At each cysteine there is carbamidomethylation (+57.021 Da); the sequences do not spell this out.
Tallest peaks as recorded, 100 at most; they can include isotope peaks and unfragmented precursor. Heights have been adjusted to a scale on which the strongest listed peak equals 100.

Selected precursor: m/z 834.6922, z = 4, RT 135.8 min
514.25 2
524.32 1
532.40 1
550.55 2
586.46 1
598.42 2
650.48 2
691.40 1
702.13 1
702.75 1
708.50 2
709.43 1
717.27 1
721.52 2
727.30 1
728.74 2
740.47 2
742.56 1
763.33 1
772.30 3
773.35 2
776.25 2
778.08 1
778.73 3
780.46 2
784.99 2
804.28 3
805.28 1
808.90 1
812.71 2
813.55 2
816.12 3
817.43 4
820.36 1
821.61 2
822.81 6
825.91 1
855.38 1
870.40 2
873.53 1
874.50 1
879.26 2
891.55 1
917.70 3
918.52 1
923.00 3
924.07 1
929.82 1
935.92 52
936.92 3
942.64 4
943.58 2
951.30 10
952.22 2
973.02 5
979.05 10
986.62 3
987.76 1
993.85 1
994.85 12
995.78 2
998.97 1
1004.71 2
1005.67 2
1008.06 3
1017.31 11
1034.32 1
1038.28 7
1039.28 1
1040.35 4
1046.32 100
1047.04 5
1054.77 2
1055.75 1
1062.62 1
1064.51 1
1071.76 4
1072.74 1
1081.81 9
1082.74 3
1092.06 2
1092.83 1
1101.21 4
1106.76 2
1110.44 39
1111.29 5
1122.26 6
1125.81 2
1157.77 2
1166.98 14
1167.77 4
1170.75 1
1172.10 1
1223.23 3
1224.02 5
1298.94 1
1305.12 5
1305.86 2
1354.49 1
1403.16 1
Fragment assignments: 1046.32 = y29+++ | 935.92 = y26+++ | 1110.44 = y21++ | 1166.98 = y22++ | 994.85 = y18++ | 1017.31 = y28+++ | 951.30 = y17++ | 1081.81 = y20++ | 1038.28 = y19++ | 1223.23 = y23++ | 879.26 = y15++
Proposed peptide: SLSDEPVYILGSSSGSIVAMHVLK[Label:13C(6)15N(2)]DYPEVVK[Label:13C(6)15N(2)] (0.99)
PTMs: a heavy SILAC label on K24 and a heavy SILAC label on K31 | Molecular formula: C137[13C]12H239N31[15N]4O48S | Theoretical neutral mass: 3334.7341 Da | Matched intensity: 57% | Cleavages seen: 11 of 30 | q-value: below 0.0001 | Neutral mass: 3334.740 Da | Order not shown by the fragments: S1-L2, D4-E5, P6-Y8, G15-S16, I17-K31

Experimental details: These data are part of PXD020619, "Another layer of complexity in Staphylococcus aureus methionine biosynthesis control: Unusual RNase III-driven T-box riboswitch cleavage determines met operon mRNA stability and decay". The analysed material came from Staphylococcus aureus subsp. aureus str. Newman. Protease used: trypsin. Fragmentation method: CID. Fragment tolerance: 0.5 m/z.